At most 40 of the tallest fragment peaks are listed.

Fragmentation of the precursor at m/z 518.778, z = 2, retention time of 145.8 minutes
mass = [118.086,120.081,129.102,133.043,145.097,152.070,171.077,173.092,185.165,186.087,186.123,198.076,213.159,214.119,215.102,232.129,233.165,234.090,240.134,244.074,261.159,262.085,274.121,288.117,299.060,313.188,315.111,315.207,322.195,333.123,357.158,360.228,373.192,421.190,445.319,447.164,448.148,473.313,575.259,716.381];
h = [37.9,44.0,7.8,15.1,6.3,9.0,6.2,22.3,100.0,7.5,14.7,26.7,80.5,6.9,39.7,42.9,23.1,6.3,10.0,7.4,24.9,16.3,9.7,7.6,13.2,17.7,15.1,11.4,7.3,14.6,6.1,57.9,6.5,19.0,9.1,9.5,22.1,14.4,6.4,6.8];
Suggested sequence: VLFIC(cam)TANV
Match confidence: secure
Alternatives: none in contention
Formula: C47H77N11O13S | Explained intensity: 79% | Backbone bonds with an ion: 5 of 8 | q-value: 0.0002 | Precursor neutral mass: 1035.541 Da | Termini: one end was not made by the enzyme
Peaks accounted for: 118.086 [y1], 120.081 [Imm-F], 133.043 [Imm-C(cam)], 145.097 [internal TA-CO], 173.092 [internal TA], 185.165 [a2], 186.087 [internal AN], 213.159 [b2], 214.119 [y2-H2O], 215.102 [y2-NH3], 232.129 [y2], 233.165 [internal LF-CO], 234.090 [internal C(cam)T-CO], 244.074 [internal C(cam)T-H2O], 261.159 [internal LF], 262.085 [internal C(cam)T], 274.121 [internal IC(cam)], 315.111 [internal C(cam)TA-H2O], 333.123 [internal C(cam)TA], 360.228 [b3], 421.190 [internal FIC(cam)], 445.319 [a4], 447.164 [internal C(cam)TAN], 473.313 [b4], 716.381 [b6-H2O]

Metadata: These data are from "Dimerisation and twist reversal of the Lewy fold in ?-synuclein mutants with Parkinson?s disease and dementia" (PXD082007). The sample was sourced from Homo sapiens. Recorded for this sample: material: brain; extract: sarkosyl-insoluble fraction; method: label-free LC-MS/MS, Q Exactive Plus. The proteins were cleaved with trypsin. Precursors were fragmented using HCD.